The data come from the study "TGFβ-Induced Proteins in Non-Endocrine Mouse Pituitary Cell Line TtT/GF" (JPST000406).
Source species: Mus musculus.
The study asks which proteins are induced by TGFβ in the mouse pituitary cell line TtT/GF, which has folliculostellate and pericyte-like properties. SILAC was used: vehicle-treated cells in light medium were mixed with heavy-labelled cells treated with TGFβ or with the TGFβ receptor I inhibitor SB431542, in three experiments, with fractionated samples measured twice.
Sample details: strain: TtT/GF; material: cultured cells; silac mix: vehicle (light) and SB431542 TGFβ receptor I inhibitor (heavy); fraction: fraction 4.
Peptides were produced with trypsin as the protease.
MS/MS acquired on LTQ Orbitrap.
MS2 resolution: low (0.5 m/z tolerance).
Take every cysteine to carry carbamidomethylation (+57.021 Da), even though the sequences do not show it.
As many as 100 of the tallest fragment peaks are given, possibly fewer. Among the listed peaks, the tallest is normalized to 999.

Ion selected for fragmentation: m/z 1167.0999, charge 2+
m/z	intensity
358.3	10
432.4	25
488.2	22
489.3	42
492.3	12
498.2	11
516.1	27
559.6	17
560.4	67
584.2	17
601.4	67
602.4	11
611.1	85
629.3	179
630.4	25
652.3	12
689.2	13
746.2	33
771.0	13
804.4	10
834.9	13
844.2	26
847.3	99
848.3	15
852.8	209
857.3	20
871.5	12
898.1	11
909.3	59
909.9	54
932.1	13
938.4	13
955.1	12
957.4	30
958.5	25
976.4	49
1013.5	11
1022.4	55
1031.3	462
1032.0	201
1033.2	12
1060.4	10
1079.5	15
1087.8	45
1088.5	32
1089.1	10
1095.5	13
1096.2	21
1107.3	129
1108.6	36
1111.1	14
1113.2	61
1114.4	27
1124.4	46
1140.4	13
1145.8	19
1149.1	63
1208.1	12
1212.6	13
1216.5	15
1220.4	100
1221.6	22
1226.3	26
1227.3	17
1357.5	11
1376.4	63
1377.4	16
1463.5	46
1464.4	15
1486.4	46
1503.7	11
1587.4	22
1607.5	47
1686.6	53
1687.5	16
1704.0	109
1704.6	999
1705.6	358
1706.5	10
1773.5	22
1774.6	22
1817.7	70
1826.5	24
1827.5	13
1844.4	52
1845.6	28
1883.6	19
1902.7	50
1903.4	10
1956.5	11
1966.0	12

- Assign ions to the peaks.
  489.3 = y5; 560.4 = y6; 746.2 = y8; 847.3 = y9; 976.4 = y10; 1107.3 = y11; 1220.4 = y12; 1376.4 = y14; 1463.5 = y15; 1607.5 = y17; 1704.6 = y18; 852.8 = y18^2; 1817.7 = y19; 909.3 = y19^2; 1031.3 = y21^2; 1087.8 = y22^2; 516.1 = b5; 629.3 = b6; 957.4 = b10; 1113.2 = b12; 1226.3 = b13; 1486.4 = b15; 1773.5 = b18; 1686.6 = y18-H2O; 1022.4 = y21-H2O^2; 611.1 = b6-H2O; 488.2 = a5; 630.4 = b6 iso1; 848.3 = y9 iso1; 1114.4 = b12 iso1; 1221.6 = y12 iso1; 1227.3 = b13 iso1; 1377.4 = y14 iso1; 1464.4 = y15 iso1; 1705.6 = y18 iso1; 1774.6 = b18 iso1

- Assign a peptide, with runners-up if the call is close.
  TGLPFLPGSSGVIMETGEAGPPGR[Label:13C(6)]
Certainty: near certain, 99%

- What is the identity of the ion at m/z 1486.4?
  m/z 1486.4 = b15; the first 15 residues (TGLPFLPGSSGVIME), charge 1+.

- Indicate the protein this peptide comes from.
  EMILIN-2 (Emilin2, Q8K482), residues 854 to 877.